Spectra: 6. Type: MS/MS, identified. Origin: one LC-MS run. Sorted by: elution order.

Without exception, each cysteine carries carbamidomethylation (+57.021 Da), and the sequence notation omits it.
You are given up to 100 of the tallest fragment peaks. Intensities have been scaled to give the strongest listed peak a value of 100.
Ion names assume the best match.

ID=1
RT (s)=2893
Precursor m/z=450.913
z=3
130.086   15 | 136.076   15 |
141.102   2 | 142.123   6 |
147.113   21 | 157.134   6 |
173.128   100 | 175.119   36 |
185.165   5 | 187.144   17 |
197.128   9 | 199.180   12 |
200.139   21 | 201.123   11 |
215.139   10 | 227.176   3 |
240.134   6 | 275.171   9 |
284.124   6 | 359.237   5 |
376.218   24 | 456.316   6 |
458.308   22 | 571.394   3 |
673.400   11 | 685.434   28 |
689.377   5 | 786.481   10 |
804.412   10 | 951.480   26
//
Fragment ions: 130.086 -> y1-NH3 | 147.113 -> y1 | 173.128 -> a2 | 187.144 -> internal LT-CO | 197.128 -> internal LT-H2O | 200.139 -> y2-H2O | 201.123 -> b2 | 215.139 -> internal LT | 275.171 -> y3 | 376.218 -> y4 | 689.377 -> y7 | 804.412 -> y8 | 951.480 -> y9
Best match: SIAKFDQ(deam)ALTGAK
ID confidence: 0.95
Elemental formula: C60H99N15O20; Share of listed intensity explained: 60%; Bonds covered: 7 of 12; Measured neutral mass: 1349.717 Da; Order taken from the database: S1-I2, A3-K4, Q7-L9, G11-A12

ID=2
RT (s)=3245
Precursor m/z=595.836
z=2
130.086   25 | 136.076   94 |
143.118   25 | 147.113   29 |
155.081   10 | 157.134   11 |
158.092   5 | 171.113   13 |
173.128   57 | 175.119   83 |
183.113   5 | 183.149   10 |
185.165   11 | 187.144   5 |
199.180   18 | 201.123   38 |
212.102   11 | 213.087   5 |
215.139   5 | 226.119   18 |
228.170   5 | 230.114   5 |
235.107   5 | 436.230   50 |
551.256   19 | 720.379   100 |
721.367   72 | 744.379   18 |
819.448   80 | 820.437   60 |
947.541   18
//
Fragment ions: 158.092 -> y1-NH3 | 175.119 -> y1 | 187.144 -> a2 | 215.139 -> b2 | 436.230 -> y4 | 551.256 -> y5 | 721.367 -> y7 | 820.437 -> y8
Best match: TIRVGIN(deam)GFGR
ID confidence: 0.98
Elemental formula: C52H87N17O15; Share of listed intensity explained: 33%; Bonds covered: 6 of 10; Measured neutral mass: 1189.657 Da; Order taken from the database: T1-I2, G5-I6, G8-G10

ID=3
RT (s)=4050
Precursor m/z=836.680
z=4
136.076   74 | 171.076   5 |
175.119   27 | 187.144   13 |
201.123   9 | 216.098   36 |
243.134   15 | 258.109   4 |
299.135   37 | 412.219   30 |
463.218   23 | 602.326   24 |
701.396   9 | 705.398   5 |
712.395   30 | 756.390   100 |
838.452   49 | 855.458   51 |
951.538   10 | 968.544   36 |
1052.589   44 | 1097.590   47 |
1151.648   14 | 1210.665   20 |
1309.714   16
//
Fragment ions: 175.119 -> y1 | 201.123 -> internal VT | 216.098 -> b2 | 299.135 -> b3-H2O | 412.219 -> b4-H2O | 602.326 -> y5 | 701.396 -> y6 | 838.452 -> y7 | 951.538 -> y8 | 1052.589 -> y9 | 1151.648 -> y10 | 1309.714 -> y12
Best match: NTTIPTKASQVFSTAEDNQSAVTIHVLQGER at M+1
ID confidence: 0.90
Elemental formula: C142H232N42O51; Share of listed intensity explained: 42%; Bonds covered: 9 of 30; Measured neutral mass: 3342.691 Da (M+1 peak); Order taken from the database: N1-T2, T3-Q19, S20-A21, L27-E30

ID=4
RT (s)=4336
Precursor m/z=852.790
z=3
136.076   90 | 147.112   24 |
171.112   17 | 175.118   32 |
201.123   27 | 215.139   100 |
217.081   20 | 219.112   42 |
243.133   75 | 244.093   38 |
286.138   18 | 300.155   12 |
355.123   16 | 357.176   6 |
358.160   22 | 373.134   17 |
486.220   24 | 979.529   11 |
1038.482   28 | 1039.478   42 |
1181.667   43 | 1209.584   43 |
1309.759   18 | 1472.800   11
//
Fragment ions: 136.076 -> immonium Y | 147.112 -> y1 | 171.112 -> internal LG | 215.139 -> a2 | 219.112 -> internal AF | 243.133 -> b2 | 244.093 -> internal DQ | 286.138 -> internal GEV | 300.155 -> internal LGE | 355.123 -> internal EDQ-H2O | 357.176 -> internal DQL | 358.160 -> b3 | 373.134 -> internal EDQ | 486.220 -> b4 | 1181.667 -> y10 | 1309.759 -> y11
Best match: IEDQLGEVAQYKGLQAFYNLKK at M+1
ID confidence: 0.90
Elemental formula: C117H183N29O35; Share of listed intensity explained: 72%; Bonds covered: 6 of 21; Measured neutral mass: 2555.348 Da (M+1 peak); Order taken from the database: I1-E2, L5-Y11, G13-K21

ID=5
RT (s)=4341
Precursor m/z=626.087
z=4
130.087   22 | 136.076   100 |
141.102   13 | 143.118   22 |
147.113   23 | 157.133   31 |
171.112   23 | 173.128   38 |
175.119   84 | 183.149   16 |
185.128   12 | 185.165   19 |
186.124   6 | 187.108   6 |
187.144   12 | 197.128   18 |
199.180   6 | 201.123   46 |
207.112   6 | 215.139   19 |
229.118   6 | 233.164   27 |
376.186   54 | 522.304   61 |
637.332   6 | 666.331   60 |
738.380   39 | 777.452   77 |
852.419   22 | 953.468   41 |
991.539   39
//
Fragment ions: 136.076 -> immonium Y | 141.102 -> b3-H2O++ | 143.118 -> a2 | 157.133 -> internal LA-CO | 171.112 -> b2 | 173.128 -> internal VT-CO | 175.119 -> y1 | 185.128 -> internal LA | 186.124 -> internal GK | 201.123 -> internal VT | 522.304 -> y4 | 637.332 -> y5 | 738.380 -> y6 | 852.419 -> y7 | 953.468 -> y8
Best match: LGKKVQLVGDDFFVTNTDYLAR at M+2
ID confidence: 0.90
Elemental formula: C114H179N29O34; Share of listed intensity explained: 57%; Bonds covered: 7 of 21; Measured neutral mass: 2500.319 Da (M+2 peak); Order taken from the database: L1-G2, K3-V14, Y19-A21

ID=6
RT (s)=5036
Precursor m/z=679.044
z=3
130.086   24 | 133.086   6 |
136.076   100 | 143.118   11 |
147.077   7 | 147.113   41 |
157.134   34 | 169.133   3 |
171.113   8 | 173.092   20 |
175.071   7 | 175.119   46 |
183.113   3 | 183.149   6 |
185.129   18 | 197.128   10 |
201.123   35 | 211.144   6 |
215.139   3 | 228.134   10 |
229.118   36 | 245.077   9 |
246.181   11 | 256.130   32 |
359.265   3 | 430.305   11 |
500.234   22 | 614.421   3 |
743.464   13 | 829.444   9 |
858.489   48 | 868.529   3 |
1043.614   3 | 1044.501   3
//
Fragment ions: 130.086 -> y1-NH3 | 136.076 -> immonium Y | 147.077 -> a2 | 147.113 -> y1 | 157.134 -> internal AI-CO | 175.071 -> b2 | 185.129 -> internal AI | 201.123 -> internal VE-CO | 229.118 -> internal VE | 245.077 -> internal DE | 246.181 -> y2 | 256.130 -> b3-H2O | 359.265 -> y3 | 430.305 -> y4 | 614.421 -> y6 | 743.464 -> y7 | 829.444 -> b8 | 858.489 -> y8
Best match: SSVEANKLYAIDEAIALVK at M+1
ID confidence: 0.99
Elemental formula: C91H152N22O30; Share of listed intensity explained: 73%; Bonds covered: 9 of 18; Measured neutral mass: 2034.110 Da (M+1 peak); Order taken from the database: V3-L8, Y9-I11, A14-I15

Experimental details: Digestion enzyme: trypsin. The measurements were made on Q Exactive.